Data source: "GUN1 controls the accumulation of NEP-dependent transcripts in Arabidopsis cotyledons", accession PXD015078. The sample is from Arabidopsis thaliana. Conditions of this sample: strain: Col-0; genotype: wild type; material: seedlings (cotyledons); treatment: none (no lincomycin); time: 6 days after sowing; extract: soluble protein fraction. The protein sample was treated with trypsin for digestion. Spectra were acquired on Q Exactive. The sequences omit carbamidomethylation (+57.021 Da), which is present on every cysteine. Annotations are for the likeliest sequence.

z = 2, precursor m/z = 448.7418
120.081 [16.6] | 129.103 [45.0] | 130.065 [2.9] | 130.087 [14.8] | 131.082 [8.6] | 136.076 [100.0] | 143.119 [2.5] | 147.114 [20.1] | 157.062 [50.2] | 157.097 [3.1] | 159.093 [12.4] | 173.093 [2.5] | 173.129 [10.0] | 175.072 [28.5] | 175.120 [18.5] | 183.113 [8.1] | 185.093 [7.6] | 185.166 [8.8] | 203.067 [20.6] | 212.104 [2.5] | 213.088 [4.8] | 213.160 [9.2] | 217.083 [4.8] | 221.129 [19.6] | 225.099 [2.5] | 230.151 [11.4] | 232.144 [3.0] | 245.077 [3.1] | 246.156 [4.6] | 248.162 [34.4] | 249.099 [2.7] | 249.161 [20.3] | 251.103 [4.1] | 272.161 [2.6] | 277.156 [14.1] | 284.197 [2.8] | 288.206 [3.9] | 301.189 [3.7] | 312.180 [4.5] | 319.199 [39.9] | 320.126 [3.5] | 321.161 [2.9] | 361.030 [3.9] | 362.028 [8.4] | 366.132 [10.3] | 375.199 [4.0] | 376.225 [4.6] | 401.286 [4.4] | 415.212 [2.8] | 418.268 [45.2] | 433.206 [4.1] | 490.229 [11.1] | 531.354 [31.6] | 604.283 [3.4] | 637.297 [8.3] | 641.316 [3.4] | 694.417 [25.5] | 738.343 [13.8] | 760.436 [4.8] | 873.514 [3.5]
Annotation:
- 147.114: y1 +K
- 248.162: y2 +T
- 319.199: y3 +A
- 418.268: y4 +V
- 531.354: y5 +I
- 694.417: y6 +Y
- 203.067: b2 +SD
- 366.132: b3 +Y
- 129.103: y1-H2O
- 130.087: y1-NH3
- 230.151: y2-H2O
- 301.189: y3-H2O
- 175.072: a2
- 173.093: internal AT
- 185.166: internal IV-CO
- 213.160: internal IV
- 249.161: internal YI-CO
- 272.161: internal VAT
- 277.156: internal YI
- 284.197: internal IVA
- 376.225: internal YIV
- 136.076: Imm-Y
Interpretation: SDYIVATK, probability 99%
PTMs: none | Chemical formula: C40H65N9O14 | Monoisotopic mass: 895.4651 Da | Precursor error: +4.4 ppm | Share of listed intensity explained: 64% | Bonds covered: 6 of 7 | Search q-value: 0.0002 | Measured neutral mass: 895.469 Da | Order not fixed by the main ion series: S1-D2